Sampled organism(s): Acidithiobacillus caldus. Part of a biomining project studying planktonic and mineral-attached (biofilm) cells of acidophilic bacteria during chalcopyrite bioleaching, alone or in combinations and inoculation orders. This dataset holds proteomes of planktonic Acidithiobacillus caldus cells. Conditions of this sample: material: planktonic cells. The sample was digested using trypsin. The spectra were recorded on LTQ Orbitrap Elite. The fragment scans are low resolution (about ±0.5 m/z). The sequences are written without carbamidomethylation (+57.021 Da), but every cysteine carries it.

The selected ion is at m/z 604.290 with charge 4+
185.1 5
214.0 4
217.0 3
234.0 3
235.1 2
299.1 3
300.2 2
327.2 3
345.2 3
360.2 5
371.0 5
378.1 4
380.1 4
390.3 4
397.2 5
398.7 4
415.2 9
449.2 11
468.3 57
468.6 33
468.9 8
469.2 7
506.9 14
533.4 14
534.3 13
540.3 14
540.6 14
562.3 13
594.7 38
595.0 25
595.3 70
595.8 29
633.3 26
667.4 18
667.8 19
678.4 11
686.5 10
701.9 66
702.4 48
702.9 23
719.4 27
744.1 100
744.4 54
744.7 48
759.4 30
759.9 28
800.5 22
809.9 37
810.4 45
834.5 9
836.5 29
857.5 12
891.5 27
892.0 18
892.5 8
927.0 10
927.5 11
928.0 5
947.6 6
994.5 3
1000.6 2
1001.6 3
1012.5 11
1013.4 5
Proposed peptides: {"LADDFAYTDPVDGSHSLHQGLR": "low, 50%", "LADDFAYTDPVDGSHSLHQGIR": "low, 50%"}
Peaks accounted for (best match):
y3: 345.2
y7: 810.4
y8: 947.6
y13++: 701.9
y13+++: 468.3
y14++: 759.4
y15++: 809.9
y15+++: 540.6
y16++: 891.5
y16+++: 594.7
y17++: 927.0
y18++: 1000.6
y18+++: 667.4
y20+++: 744.1
b2: 185.1
b4: 415.2
b5: 562.3
b6: 633.3
b9: 1012.5
y3-H2O: 327.2
b9-H2O: 994.5
y14+++ or b9++: 506.9
b9 isotope: 1013.4